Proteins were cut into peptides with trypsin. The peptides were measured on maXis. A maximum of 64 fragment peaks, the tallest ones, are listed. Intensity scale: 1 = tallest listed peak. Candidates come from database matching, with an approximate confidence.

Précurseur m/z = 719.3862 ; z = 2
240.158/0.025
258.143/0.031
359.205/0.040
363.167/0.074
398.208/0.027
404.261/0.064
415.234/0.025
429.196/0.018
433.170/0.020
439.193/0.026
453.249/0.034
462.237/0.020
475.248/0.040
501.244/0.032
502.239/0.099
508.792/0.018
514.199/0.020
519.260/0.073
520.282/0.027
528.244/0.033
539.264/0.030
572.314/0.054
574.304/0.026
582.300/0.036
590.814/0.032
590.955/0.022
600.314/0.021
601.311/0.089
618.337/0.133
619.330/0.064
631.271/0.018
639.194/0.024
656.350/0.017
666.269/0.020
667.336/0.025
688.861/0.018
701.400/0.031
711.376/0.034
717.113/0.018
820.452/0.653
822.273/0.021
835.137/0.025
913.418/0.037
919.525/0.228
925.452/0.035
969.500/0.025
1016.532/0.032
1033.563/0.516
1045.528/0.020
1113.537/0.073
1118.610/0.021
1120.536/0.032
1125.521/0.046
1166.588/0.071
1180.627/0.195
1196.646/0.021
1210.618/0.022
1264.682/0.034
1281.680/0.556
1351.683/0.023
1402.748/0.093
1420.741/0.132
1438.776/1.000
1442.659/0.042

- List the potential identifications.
  GVTFNVTTVDTKR
Confidence: 99%

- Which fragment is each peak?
  258.143 b3+, 363.167 int(TFN), 404.261 y3+, 462.237 int(VTFN), 501.244 b5-H2O+, 502.239 b5-NH3+, 519.260 b5+, 582.300 y10-NH3++, 590.814 y10++, 600.314 b6-H2O+, 701.400 y6-H2O+, 820.452 y7+, 919.525 y8+, 1016.532 y9-NH3+, 1033.563 y9+, 1180.627 y10+, 1281.680 y11+

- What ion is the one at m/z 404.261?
  m/z 404.261 represents y3+, namely the last 3 residues (TKR), charge 1+.

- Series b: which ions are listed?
  b3 and b5.

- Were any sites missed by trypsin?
  Yes; the enzyme missed 1, after K12.